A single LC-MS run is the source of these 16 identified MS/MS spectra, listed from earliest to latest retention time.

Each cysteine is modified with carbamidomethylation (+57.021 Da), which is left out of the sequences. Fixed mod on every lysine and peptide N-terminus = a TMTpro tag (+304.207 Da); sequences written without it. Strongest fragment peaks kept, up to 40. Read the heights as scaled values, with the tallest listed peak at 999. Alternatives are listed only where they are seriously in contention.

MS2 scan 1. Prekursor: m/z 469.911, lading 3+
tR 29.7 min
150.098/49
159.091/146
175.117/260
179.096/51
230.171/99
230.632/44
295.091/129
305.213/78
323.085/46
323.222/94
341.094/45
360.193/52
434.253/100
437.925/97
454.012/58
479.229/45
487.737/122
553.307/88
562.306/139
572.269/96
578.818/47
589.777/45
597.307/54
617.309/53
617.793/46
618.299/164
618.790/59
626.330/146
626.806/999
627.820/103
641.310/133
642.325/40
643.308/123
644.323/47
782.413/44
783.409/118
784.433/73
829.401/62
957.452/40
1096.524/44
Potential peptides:
1. EQWAERER (0.95)
Peak annotations:
159.091: imm(W)
175.117: y1
230.632: y3^2
305.213: tag ion
434.253: b1
479.229: y7-17^2
487.737: y7^2
562.306: b2
572.269: y4-17
617.309: b7^2
642.325: y5-18
643.308: y5-17
957.452: y7-17

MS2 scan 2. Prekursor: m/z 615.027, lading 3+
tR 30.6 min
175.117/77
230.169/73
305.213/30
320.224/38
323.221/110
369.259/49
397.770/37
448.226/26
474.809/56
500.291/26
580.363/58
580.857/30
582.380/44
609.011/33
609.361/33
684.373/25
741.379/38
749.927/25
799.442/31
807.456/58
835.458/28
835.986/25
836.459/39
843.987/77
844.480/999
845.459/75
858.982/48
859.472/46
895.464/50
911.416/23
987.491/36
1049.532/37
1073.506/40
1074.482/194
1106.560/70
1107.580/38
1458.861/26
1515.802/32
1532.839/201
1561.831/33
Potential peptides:
1. KGPGPGGPGGAGVAR (0.90)
Peak annotations:
175.117: y1
305.213: tag ion
369.259: b1^2
397.770: b2^2
474.809: b4^2
684.373: y8
749.927: b12^2
895.464: y11
1049.532: y13
1106.560: y14

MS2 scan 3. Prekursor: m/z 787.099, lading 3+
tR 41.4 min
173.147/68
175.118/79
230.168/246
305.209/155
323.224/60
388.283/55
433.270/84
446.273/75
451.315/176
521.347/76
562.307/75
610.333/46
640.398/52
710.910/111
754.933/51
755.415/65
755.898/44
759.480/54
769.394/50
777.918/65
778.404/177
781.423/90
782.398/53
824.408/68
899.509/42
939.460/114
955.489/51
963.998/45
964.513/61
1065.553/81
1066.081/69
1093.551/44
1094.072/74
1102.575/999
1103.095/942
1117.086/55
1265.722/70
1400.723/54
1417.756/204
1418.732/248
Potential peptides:
1. QEYVDYSESAKK (0.90)
Peak annotations:
305.209: tag ion
433.270: b1
451.315: y1
521.347: y4^2
562.307: b2
710.910: y7^2
781.423: parent-17^3
899.509: y10^2
939.460: b5
955.489: y11-17^2
963.998: y11^2

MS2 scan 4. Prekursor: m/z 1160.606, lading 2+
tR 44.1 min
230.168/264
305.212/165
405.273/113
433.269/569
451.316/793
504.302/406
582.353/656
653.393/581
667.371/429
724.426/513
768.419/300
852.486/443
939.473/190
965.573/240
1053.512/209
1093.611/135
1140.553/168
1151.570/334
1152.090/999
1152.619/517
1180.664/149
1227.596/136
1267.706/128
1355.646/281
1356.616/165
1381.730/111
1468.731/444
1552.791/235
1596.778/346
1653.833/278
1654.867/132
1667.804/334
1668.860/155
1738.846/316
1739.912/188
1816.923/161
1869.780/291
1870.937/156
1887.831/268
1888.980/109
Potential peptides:
1. QAYTGNNSSQIQAAMK (0.99)
Peak annotations:
305.212: tag ion
405.273: a1
433.269: b1
451.316: y1
504.302: b2
582.353: y2
653.393: y3
667.371: b3
724.426: y4
768.419: b4
852.486: y5
939.473: b6
965.573: y6
1053.512: b7
1093.611: y7
1140.553: b8
1152.090: parent-17^2
1180.664: y8
1227.596: b9
1267.706: y9
1355.646: b10
1381.730: y10
1468.731: b11
1552.791: y12
1596.778: b12
1653.833: y13
1667.804: b13
1738.846: b14
1816.923: y14
1870.937: y15-17

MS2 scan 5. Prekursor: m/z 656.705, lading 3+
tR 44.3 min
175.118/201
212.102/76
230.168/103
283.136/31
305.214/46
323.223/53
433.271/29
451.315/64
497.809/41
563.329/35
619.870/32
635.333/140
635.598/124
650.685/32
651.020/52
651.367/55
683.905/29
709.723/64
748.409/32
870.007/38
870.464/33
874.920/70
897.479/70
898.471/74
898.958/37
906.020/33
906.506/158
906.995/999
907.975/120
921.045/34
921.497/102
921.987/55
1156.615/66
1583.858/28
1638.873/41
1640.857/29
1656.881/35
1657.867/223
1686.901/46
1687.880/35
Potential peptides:
1. QKEMLQAQLDR (0.90)
Peak annotations:
175.118: y1
305.214: tag ion
433.271: b1
497.809: b3^2
563.329: b4^2
619.870: b5^2
683.905: b6^2

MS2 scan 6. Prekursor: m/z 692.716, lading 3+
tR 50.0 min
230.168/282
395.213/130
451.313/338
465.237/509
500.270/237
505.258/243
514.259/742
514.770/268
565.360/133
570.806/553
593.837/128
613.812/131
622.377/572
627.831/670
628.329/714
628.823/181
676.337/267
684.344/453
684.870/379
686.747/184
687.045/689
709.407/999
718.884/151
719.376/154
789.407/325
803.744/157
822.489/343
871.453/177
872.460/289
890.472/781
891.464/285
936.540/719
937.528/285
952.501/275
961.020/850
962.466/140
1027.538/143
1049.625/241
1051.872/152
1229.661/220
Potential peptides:
1. CPNLTHLNLSGNK (0.99)
Peak annotations:
451.313: y1
465.237: b1
505.258: b6-18^2
514.259: b6^2
565.360: y2
570.806: b7^2
593.837: y8^2
622.377: y3
627.831: b8^2
628.329: b8^2 M+1
676.337: b3
687.045: parent-17^3
709.407: y4
718.884: b10-18^2
719.376: b10-17^2
789.407: b4
822.489: y5
872.460: b5-18
890.472: b5
936.540: y6
1027.538: b6
1049.625: y7

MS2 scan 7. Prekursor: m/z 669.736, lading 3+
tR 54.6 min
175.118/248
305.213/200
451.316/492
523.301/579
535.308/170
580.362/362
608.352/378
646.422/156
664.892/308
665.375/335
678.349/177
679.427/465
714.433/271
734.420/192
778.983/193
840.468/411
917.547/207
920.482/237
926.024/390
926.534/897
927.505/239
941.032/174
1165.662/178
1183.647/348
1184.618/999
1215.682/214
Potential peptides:
1. RVIAEGDLGIVEK (0.90)
Peak annotations:
305.213: tag ion
451.316: y1
523.301: b7^2
580.362: y2
608.352: b9^2
664.892: b10^2
679.427: y3
714.433: b11^2
1215.682: b9

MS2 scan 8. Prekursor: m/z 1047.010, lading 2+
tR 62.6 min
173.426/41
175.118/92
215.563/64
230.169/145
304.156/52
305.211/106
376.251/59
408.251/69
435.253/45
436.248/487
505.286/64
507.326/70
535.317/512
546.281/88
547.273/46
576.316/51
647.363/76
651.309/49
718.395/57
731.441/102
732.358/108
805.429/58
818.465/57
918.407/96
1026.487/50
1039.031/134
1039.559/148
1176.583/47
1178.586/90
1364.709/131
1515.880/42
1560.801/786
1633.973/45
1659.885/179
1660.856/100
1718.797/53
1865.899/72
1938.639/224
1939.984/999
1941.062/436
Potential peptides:
1. AEAAASALADADADLEER (0.90)
Peak annotations:
175.118: y1
304.156: y2
305.211: tag ion
376.251: b1
505.286: b2
546.281: y4
576.316: b3
647.363: b4
718.395: b5
732.358: y6
805.429: b6
918.407: y8
1660.856: b15

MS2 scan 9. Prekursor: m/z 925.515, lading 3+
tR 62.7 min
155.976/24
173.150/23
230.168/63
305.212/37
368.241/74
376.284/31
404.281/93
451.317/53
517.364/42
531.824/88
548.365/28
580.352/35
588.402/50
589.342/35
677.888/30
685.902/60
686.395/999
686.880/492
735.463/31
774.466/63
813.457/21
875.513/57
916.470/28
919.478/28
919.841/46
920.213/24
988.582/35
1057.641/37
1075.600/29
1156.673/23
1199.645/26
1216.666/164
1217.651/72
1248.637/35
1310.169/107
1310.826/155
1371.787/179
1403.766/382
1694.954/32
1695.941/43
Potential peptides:
1. VLAGETLSVNDPPDVLDRQK (0.99)
Peak annotations:
305.212: tag ion
368.241: y3^2
376.284: a1
404.281: b1
451.317: y1
517.364: b2
531.824: y6^2
588.402: b3
589.342: y7^2
677.888: y9-17^2
686.395: y9^2
735.463: y3
774.466: b5
875.513: b6
919.841: parent-17^3
988.582: b7
1156.673: b9-18
1371.787: y9
1403.766: b11

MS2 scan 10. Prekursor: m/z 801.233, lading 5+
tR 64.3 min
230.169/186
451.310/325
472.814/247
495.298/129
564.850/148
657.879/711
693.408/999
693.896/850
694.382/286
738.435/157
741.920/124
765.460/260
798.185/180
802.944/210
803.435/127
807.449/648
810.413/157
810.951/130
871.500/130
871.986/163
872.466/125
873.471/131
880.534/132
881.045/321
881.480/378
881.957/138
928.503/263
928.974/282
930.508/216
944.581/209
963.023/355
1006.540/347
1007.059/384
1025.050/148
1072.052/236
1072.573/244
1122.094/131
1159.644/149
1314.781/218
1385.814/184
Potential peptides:
1. RVIISAPSADAPMFVMGVNHEKYDNSLK (0.90)
Peak annotations:
451.310: y1
472.814: b6^2
564.850: b8^2
657.879: b10^2
693.408: b11^2
738.435: y7^2
741.920: b12^2
765.460: y4
802.944: y8^2
807.449: b13^2
871.500: y9^2
871.986: b14-18^2
872.466: b14-17^2
928.503: y10^2
930.508: b15^2
1006.540: y12^2
1072.052: y13^2
1122.094: b19-18^2
1314.781: b10
1385.814: b11

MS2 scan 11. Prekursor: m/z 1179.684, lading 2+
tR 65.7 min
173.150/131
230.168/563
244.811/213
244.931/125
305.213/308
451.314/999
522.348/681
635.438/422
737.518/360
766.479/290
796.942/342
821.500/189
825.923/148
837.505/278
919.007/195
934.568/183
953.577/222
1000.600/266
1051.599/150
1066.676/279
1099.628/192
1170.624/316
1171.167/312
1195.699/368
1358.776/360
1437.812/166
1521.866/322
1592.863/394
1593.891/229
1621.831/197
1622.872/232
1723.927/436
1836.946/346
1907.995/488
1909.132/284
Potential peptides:
1. KSEIEYYAMLAK (0.90)
Peak annotations:
305.213: tag ion
451.314: y1
522.348: y2
635.438: y3
737.518: b1
766.479: y4
796.942: b8^2
837.505: y5
919.007: b10^2
953.577: b3
1000.600: y6
1066.676: b4
1171.167: parent-17^2
1195.699: b5
1358.776: b6
1521.866: b7
1592.863: b8
1621.831: y11
1723.927: b9

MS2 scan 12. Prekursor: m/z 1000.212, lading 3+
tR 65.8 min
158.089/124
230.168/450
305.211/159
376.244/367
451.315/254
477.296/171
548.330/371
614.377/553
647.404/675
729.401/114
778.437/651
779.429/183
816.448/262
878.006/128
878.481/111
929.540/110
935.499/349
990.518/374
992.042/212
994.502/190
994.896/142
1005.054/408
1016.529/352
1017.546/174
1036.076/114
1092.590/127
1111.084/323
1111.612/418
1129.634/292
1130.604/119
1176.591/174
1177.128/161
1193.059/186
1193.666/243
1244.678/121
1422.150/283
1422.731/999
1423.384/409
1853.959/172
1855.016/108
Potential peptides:
1. ATAVMPDGQFKDISLSDYK (0.99)
Peak annotations:
305.211: tag ion
376.244: b1
451.315: y1
477.296: b2
548.330: b3
614.377: y2
647.404: b4
729.401: y3
778.437: b5
816.448: y4
878.006: b11^2
929.540: y5
935.499: b12^2
990.518: b7
992.042: b13^2
1005.054: y12^2
1111.084: y14^2
1111.612: y7-18
1129.634: y7
1244.678: y8

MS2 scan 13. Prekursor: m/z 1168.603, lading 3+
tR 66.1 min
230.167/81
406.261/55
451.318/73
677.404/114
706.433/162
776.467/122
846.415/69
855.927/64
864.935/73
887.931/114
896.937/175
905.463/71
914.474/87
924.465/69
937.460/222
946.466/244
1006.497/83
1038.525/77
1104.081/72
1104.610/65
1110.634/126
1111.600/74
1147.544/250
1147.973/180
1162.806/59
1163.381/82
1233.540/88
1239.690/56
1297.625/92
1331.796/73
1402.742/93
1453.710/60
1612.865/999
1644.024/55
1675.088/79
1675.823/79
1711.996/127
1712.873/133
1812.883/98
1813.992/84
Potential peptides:
1. TTGIVM(+15.99)DSGDGVTHTVPIYEGYALPHAILR (0.90)
Peak annotations:
406.261: b1
677.404: b4
706.433: y6
846.415: b14^2
887.931: b15-18^2
896.937: b15^2
937.460: b16-18^2
946.466: b16^2
1038.525: b7
1104.081: y20^2
1110.634: y10
1239.690: y11
1297.625: b10
1402.742: y12
1453.710: b12
1612.865: y14

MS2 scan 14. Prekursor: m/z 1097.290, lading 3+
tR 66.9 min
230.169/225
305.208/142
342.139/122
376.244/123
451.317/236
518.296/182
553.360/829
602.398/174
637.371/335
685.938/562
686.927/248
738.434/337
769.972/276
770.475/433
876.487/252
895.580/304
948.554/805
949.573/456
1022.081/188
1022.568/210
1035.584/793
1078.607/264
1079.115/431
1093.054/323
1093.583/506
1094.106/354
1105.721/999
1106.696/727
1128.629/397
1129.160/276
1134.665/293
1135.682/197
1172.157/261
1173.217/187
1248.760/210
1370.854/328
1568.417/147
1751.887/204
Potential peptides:
1. ASKPLPPAPAPDEYLVSPITGEK (0.90)
Peak annotations:
376.244: b1
451.317: y1
518.296: y7^2
553.360: b5^2
637.371: y3
685.938: b8^2
738.434: y4
769.972: b10^2
770.475: b10^2 M+1
876.487: y13^2
895.580: b3
948.554: y6
1022.081: b14^2
1035.584: y7
1078.607: b15^2
1079.115: b15^2 M+1
1105.721: b5
1134.665: y8
1370.854: b8

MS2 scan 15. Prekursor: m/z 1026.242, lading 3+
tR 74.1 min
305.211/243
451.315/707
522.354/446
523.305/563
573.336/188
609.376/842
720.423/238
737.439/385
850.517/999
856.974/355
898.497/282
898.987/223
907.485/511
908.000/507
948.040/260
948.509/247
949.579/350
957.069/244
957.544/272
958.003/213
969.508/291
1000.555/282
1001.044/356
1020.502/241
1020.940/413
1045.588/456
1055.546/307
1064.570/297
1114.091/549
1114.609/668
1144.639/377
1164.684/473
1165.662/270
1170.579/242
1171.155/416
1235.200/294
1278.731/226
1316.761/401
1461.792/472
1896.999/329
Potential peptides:
1. VALRGEDVPLTEQTVSQVLQSAK (0.90)
Peak annotations:
305.211: tag ion
451.315: y1
522.354: y2
523.305: b7^2
609.376: y3
720.423: y4-17
737.439: y4
850.517: y5
856.974: b13^2
898.497: b14-18^2
898.987: b14-17^2
907.485: b14^2
948.040: b15-18^2
948.509: b15-17^2
949.579: y6
1000.555: b16^2
1045.588: b7
1064.570: b17^2
1114.091: b18^2
1144.639: b8
1164.684: y8

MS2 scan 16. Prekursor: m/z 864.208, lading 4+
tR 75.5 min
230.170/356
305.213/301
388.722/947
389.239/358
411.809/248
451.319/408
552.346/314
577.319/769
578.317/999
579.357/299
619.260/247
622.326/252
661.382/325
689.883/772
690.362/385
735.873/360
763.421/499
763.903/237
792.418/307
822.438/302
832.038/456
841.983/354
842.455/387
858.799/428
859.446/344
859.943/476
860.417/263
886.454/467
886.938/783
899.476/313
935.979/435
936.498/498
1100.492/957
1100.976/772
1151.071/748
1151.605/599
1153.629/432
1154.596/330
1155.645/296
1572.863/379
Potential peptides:
1. VRTDITYPAGFMDVISIDKTGENFR (0.90)
Peak annotations:
305.213: tag ion
578.317: y7^2
661.382: b9^2
689.883: b10^2
763.421: b11^2
841.983: y12^2
859.943: parent-17^4
886.454: b13^2
899.476: y13^2
935.979: b14^2
1155.645: y7

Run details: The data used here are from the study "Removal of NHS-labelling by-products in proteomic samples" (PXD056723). The study's record names Homo sapiens and Bos taurus. The sample: strain: Expi293; material: cell line tryptic peptides; treatment: Tris quench. The peptides result from digestion with trypsin. Data were collected with HCD fragmentation on Orbitrap Ascend.